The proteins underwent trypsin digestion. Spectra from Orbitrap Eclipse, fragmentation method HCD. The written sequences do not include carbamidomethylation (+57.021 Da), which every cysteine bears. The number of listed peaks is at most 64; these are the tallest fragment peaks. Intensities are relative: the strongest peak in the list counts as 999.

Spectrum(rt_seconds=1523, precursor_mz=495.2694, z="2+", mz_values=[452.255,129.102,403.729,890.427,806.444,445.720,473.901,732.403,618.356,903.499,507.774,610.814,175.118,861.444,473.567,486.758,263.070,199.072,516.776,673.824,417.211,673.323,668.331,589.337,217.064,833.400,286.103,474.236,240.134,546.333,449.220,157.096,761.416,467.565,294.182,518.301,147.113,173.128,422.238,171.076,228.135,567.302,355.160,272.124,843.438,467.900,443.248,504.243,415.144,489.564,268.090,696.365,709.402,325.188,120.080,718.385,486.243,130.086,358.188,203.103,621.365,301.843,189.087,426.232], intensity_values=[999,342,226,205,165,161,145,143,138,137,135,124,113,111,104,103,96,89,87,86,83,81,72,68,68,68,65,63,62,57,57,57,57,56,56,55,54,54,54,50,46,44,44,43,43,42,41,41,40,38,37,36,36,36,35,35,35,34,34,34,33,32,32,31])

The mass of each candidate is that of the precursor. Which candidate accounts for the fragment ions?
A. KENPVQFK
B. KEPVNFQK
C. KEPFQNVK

A, i.e. KENPVQFK.

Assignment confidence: fairly confident
Identified fragments:
| m/z | ion |
|---|---|
| 120.080 | imm F |
| 129.102 | y1-H2O |
| 130.086 | y1-NH3 |
| 147.113 | y1 |
| 240.134 | b2-H2O |
| 294.182 | y2 |
| 355.160 | b3-NH3 |
| 358.188 | y6-NH3^2+ |
| 422.238 | y3 |
| 486.758 | precursor-NH3^2+ |
| 618.356 | y5 |
| 696.365 | b6 |
| 732.403 | y6 |
| 843.438 | b7 |
| 861.444 | y7 |